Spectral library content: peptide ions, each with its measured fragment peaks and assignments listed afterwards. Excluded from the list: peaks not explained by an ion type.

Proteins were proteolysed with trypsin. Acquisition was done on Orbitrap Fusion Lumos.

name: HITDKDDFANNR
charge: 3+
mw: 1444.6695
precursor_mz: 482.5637
mass_to_charge: [110.071, 120.081, 158.092, 175.119, 187.143, 215.139, 223.155, 244.129, 251.150, 272.135, 311.155, 352.201, 386.177, 403.203, 457.216, 460.202, 467.224, 474.241, 476.889, 486.724, 577.311, 589.266, 604.283, 621.309, 646.299, 654.817, 655.313, 692.334, 710.346, 719.315, 736.335, 807.362, 825.371, 834.341, 851.364, 979.454, 1094.490, 1195.530, 1445.673]
intensity: [999, 303, 39, 157, 41, 112, 881, 81, 539, 73, 52, 41, 86, 518, 45, 129, 225, 994, 114, 44, 185, 97, 44, 899, 55, 87, 97, 350, 362, 40, 551, 101, 359, 40, 716, 244, 117, 349, 447]
annotation: ["H immonium", "F immonium", "y1-NH3", "y1", "internal-IT-CO", "internal-IT", "a2", "internal-DK", "b2", "y2-NH3", "y5^2", "b3", "y3-NH3", "y3", "y4-NH3", "internal-TDKD", "b4", "y4", "p-NH3^3", "b8^2", "b5-H2O", "y10-H2O^2", "y5-NH3", "y5", "y11-NH3^2", "y11^2", "y11^2 13C", "b6-H2O", "b6", "y6-NH3", "y6", "b7-H2O", "b7", "y7-NH3", "y7", "y8", "y9", "y10", "p"]
Confidence: high

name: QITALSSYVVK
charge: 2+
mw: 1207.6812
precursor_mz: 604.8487
mass_to_charge: [101.071, 129.102, 130.086, 136.075, 147.113, 214.155, 224.139, 225.122, 242.149, 246.180, 325.187, 326.170, 338.133, 345.251, 396.226, 397.208, 437.202, 682.375, 795.459, 846.436, 866.495, 945.500, 967.544]
intensity: [70, 150, 98, 119, 217, 806, 158, 85, 171, 246, 108, 376, 73, 138, 97, 166, 148, 856, 593, 167, 354, 183, 999]
annotation: ["a1", "y1-H2O", "y1-NH3", "Y immonium", "y1", "a2", "b2-H2O", "b2-NH3", "b2", "y2", "b3-H2O", "b3-NH3", "internal-SSY", "y3", "b4-H2O", "b4-NH3", "internal-SSYV", "y6", "y7", "b8-H2O", "y8", "b9-H2O", "y9"]
Confidence: high

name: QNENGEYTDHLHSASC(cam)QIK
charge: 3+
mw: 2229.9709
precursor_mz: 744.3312
mass_to_charge: [101.071, 102.055, 110.071, 129.102, 130.086, 136.076, 147.112, 225.097, 226.081, 243.108, 244.091, 251.149, 260.197, 301.114, 354.140, 355.124, 372.152, 526.185, 548.286, 635.319, 654.243, 706.354, 738.332, 793.387, 930.442, 1033.382, 1043.536, 1170.434, 1180.583, 1295.614, 1378.651, 1396.652, 1420.576, 1541.704, 1559.725, 1688.762, 1745.791, 1971.845]
intensity: [138, 134, 253, 113, 105, 83, 184, 167, 330, 89, 73, 85, 138, 63, 115, 86, 54, 146, 79, 132, 87, 161, 112, 493, 999, 230, 141, 105, 324, 133, 63, 221, 52, 65, 427, 109, 417, 127]
annotation: ["a1", "E immonium", "H immonium", "y1-H2O", "y1-NH3", "Y immonium", "y1", "b2-H2O", "b2-NH3", "b2", "internal-NE", "internal-HL", "y2", "internal-ENG", "b3-H2O", "b3-NH3", "b3", "b5-NH3", "y4", "y5", "b6-H2O", "y6", "p-H2O^3", "y7", "y8", "b9-H2O", "y9", "b10-H2O", "y10", "y11", "y12-H2O", "y12", "b12-H2O", "y13-H2O", "y13", "y14", "y15", "y17-NH3"]
Confidence: high